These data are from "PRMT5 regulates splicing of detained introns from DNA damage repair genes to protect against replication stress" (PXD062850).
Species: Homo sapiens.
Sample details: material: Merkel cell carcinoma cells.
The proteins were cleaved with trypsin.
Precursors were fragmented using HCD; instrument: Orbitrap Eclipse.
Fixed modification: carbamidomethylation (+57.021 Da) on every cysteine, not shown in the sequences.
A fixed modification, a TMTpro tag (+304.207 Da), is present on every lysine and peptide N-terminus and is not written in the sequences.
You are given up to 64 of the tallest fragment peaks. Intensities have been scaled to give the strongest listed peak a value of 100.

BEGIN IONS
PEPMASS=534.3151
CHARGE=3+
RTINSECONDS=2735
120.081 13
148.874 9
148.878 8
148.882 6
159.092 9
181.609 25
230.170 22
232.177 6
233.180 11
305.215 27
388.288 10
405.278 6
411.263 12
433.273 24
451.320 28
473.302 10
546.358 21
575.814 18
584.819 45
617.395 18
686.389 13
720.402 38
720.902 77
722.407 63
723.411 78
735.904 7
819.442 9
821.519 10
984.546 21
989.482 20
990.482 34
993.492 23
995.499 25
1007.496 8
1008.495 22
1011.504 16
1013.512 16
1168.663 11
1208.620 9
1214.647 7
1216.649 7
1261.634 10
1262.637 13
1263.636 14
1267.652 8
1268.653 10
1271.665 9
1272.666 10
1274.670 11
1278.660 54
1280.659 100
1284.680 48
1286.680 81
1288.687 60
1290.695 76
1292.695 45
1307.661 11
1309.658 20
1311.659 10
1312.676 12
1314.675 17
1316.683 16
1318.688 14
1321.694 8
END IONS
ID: none found